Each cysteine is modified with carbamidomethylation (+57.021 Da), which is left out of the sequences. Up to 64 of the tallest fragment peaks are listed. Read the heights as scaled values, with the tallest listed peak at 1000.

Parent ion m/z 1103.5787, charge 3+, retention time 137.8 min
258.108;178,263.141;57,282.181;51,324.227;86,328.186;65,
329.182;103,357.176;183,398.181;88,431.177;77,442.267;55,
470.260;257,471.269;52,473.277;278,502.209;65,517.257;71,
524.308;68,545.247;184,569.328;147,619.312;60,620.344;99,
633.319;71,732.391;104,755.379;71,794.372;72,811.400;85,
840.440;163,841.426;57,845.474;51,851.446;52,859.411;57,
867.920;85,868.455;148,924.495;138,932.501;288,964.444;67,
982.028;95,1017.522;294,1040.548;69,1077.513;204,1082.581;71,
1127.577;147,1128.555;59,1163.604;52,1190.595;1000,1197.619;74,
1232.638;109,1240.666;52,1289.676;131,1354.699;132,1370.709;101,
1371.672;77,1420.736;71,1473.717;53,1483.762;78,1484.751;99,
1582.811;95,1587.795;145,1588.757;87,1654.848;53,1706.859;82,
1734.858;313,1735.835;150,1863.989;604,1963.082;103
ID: AADVLVYLADDTVVPLAVENLSSISAQELHR
ID confidence: confident, 99%
Modifications: none | Precursor error: -4.7 ppm | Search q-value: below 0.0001 | Order not fixed by the main ion series: A1-D3, A9-V13, P15-A17, S23-I24, S25-R31
Fragment matches: 258.108: b3; 282.181: internal PLA; 328.186: internal DVL; 329.182: a4; 357.176: b4; 431.177: internal DDTV; 442.267: a5; 470.260: b5; 569.328: b6; 732.391: b7; 840.440: y7; 845.474: b8; 932.501: y17++; 982.028: y18++; 1040.548: y9; 1127.577: y10; 1128.555: b11-H2O; 1232.638: y23++; 1240.666: y11; 1354.699: y12; 1370.709: y25++; 1483.762: y13; 1582.811: y14; 1863.989: y17

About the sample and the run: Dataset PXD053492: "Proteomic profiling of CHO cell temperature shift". Sample: Cricetulus griseus. Recorded for this sample: strain: CHO-K1 (monoclonal antibody producing); material: cells; medium: SFM-II; treatment: temperature shift to 31 °C. For digestion, trypsin was used. Measured on Orbitrap Eclipse (HCD).